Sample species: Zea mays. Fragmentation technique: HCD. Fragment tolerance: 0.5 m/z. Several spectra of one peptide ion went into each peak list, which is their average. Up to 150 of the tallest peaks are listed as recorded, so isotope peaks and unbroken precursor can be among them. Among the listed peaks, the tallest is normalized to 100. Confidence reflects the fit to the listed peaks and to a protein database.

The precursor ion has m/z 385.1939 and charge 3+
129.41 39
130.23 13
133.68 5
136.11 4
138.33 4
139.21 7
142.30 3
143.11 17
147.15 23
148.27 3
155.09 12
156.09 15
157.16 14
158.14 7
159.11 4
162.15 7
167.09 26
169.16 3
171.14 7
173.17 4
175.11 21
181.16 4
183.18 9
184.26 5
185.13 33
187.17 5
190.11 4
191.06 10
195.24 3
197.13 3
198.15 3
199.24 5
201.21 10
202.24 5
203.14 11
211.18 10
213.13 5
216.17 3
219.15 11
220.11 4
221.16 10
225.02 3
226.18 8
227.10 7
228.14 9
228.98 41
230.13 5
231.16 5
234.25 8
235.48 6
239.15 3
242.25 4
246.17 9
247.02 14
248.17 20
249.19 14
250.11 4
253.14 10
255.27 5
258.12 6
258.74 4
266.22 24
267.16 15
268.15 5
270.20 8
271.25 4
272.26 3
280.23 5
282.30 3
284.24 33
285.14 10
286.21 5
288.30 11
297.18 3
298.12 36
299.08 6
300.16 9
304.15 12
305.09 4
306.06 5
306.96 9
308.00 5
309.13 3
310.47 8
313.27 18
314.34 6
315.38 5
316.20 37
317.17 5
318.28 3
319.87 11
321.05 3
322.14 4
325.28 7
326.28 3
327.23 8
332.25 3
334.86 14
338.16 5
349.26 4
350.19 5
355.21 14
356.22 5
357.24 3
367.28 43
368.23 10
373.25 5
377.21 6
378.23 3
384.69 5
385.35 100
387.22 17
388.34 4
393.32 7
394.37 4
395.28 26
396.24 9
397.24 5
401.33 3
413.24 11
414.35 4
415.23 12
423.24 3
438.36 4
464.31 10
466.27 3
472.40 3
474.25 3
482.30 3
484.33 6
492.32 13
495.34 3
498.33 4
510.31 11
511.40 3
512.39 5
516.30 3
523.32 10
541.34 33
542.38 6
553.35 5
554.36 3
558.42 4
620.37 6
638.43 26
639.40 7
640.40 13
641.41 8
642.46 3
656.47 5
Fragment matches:
147.15: y1 +K
284.24: y2 +H
413.24: y3 +E
484.33: y4 +A
541.34: y5 +G
638.43: y6 +P
319.87: y6 2+
185.13: b2 +PS
316.20: b3 +M
415.23: b4 +V
516.30: b5 +T
266.22: y2-H2O
466.27: y4-H2O
298.12: b6-H2O 2+ or b3-H2O
414.35: y3 isotope
542.38: y5 isotope
639.40: y6 isotope
First choice: PSMVTPGAEHK
Assignment confidence: 0.99
Modified residues: none; Molecular formula: C49H80N14O16S; Monoisotopic mass: 1152.5597 Da; Explained intensity: 22%; Cleavages seen: 9 of 10; Order not fixed by the main ion series: P1-S2